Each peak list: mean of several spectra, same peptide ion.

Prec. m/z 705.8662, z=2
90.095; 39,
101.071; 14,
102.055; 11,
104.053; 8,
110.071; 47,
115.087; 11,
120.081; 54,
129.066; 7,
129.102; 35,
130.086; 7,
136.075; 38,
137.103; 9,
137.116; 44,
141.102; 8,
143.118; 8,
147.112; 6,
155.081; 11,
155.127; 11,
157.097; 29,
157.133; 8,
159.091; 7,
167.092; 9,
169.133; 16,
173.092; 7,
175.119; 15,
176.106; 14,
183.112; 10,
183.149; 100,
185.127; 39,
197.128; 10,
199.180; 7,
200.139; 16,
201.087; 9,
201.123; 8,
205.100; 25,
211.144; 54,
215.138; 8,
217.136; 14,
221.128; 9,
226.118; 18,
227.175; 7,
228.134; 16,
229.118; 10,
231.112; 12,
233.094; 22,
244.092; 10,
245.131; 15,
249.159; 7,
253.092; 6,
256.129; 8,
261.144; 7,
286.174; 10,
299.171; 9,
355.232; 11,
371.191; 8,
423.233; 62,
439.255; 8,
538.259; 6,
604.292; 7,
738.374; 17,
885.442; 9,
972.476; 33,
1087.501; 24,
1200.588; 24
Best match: PLLDSFTVDHTR[Label:13C(6)15N(4)]
Confidence: confident
Other possibilities: n/a
Mods: a heavy SILAC label on R12
Molecular formula: C56[13C]6H97N13[15N]4O20
Calculated mass: 1409.7178 Da
Cleavages seen: 9 of 11
From protein: S-ribosylhomocysteine lyase (luxS, P45578)
Residues the ladder does not order: P1-L2, T7-V8
Peak annotations: {"183.15": "a2", "423.23": "y3", "211.14": "b2", "120.08": "imm F", "110.07": "imm H", "185.13": "y1", "972.48": "y8", "1087.50": "y9", "1200.59": "y10", "738.37": "y6", "229.12": "LD internal", "286.17": "y2", "183.11": "TV-H2O internal", "885.44": "y7", "439.26": "b4", "201.12": "TV internal", "199.18": "LL-CO internal", "227.18": "LL internal", "538.26": "y4", "253.09": "DH internal"}

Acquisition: The sample derives from Escherichia coli. For these spectra the fragmentation method was HCD.